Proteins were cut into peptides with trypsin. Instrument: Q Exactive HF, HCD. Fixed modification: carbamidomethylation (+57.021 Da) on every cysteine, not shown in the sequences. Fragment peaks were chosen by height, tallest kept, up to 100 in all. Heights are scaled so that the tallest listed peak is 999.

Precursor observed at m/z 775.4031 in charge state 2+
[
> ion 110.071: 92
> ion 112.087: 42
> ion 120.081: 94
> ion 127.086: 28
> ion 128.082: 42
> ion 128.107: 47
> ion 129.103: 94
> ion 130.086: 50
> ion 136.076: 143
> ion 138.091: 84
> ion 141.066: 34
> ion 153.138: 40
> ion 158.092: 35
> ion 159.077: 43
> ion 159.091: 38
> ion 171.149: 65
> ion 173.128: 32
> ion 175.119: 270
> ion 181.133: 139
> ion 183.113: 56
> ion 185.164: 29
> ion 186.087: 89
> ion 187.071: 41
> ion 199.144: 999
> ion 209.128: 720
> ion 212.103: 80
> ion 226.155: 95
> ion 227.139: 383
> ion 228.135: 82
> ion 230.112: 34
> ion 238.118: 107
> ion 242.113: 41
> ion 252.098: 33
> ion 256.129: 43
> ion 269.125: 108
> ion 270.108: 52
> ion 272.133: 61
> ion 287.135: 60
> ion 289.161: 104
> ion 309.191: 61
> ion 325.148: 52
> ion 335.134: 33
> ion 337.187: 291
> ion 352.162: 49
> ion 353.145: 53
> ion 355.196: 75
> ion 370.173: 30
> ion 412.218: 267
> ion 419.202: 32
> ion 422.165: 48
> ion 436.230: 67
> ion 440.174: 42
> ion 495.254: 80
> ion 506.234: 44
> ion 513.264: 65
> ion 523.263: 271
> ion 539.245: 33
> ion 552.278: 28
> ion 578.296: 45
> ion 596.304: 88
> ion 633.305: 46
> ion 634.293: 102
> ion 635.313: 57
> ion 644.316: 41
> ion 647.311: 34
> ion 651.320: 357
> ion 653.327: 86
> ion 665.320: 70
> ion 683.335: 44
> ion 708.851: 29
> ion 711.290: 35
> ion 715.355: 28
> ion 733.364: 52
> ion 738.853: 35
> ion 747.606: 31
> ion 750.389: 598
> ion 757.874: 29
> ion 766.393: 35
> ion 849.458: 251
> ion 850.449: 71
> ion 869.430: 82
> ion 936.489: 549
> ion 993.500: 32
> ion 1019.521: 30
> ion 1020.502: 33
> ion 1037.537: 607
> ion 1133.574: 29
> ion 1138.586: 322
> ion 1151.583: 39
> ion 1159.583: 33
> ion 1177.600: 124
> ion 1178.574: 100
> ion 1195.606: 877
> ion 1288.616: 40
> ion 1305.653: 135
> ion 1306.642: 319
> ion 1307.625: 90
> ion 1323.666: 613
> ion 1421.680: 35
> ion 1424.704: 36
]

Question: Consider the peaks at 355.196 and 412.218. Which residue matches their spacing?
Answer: The difference is 57.022, which corresponds to glycine (G), residue mass 57.021.

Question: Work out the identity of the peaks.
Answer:
- y1, 175.12
- y2, 289.16
- y3, 436.23
- y4, 523.26
- y5, 651.32
- y6, 750.39
- y7, 849.46
- y8, 936.49
- y9, 1037.54
- y10, 1138.59
- y11, 1195.61
- y12, 1323.67
- y13, 1424.70
- b2, 227.14
- b3, 355.20
- b4, 412.22
- b5, 513.26
- y1-NH3, 158.09
- y2-NH3, 272.13
- y3-NH3, 419.20
- y4-NH3, 506.23
- y5-H2O, 633.31
- y5-NH3, 634.29
- y6-NH3, 733.36
- y9-H2O, 1019.52
- y9-NH3, 1020.50
- y11-H2O, 1177.60
- y11-NH3, 1178.57
- y12-H2O, 1305.65
- y12-NH3, 1306.64
- y12-H2O^2, 653.33
- b2-H2O, 209.13
- b3-H2O, 337.19
- b5-H2O, 495.25
- b6-H2O, 596.30
- b7-H2O, 683.34
- a2, 199.14
- precursor-H2O^2, 766.39
- int. GT-H2O, 141.07
- int. GT, 159.08
- int. QG, 186.09
- int. TQ-H2O, 212.10
- int. VQ, 228.14
- int. TQ, 230.11
- int. TQG-H2O, 269.13
- int. TQG, 287.14
- immonium R-NH3, 112.09
- immonium F, 120.08

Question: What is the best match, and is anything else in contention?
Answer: (+26.02)-VTQGTTSVVQSFNR [0.90]

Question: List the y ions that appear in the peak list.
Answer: y1, y2, y3, y4, y5, y6, y7, y8, y9, y10, y11, y12 and y13.

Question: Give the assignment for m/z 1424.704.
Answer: The ion y13 accounts for m/z 1424.704: the last 13 residues (TQGTTSVVQSFNR), charge 1+.

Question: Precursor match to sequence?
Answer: The theoretical value, m/z 775.4021, yields a relative error of +1.3 ppm.

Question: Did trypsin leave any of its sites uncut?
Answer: There are none.